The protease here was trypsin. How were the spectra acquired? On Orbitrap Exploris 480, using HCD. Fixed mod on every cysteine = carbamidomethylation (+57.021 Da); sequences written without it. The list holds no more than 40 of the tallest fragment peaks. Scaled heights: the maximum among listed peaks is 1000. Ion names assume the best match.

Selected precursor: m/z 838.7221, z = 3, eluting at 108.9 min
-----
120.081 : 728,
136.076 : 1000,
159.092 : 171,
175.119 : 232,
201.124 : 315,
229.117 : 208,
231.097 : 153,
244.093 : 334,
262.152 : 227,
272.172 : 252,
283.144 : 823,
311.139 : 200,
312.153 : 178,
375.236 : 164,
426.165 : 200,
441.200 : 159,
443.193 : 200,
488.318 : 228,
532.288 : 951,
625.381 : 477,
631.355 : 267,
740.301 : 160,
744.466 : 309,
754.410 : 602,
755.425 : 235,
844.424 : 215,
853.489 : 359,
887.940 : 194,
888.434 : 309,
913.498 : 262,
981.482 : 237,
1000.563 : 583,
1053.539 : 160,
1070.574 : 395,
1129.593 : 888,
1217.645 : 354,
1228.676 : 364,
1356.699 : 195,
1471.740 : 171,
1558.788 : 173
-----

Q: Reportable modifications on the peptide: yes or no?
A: No.

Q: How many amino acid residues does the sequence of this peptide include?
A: 20 amino acid residues.

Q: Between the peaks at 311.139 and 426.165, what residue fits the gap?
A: Peak-to-peak difference 115.026; matches aspartate (D), residue mass 115.027.

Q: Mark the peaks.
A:
- y1, 175.119
- y2, 262.152
- y3, 375.236
- y4, 488.318
- y5, 625.381
- y6, 754.410
- y7, 853.489
- y8, 1000.563
- y9, 1129.593
- y10, 1228.676
- y12, 1471.740
- y13, 1558.788
- y14 2+, 844.424
- y15 2+, 887.940
- b2, 311.139
- b3, 426.165
- b5, 740.301
- a2, 283.144
- int. IS, 201.124
- int. VE, 229.117
- int. DQ, 244.093
- immonium F, 120.081
- immonium Y, 136.076
- immonium W, 159.092
- y15 2+ isotope, 888.434

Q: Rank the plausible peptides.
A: YFDQWSESDQVEFVEHLISR
Chance of being right: 99%
Close rivals: none

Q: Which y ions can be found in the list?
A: y1, y2, y3, y4, y5, y6, y7, y8, y9, y10, y12, y13, y14 and y15.

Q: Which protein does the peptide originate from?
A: F-box and WD repeat domain containing 11 (Fbxw11, A0A8I6GIW9), residues 103 to 122.

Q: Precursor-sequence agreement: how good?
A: From the calculated m/z, 838.7239, an error of -2.2 ppm follows.

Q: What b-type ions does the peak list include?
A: b2, b3 and b5.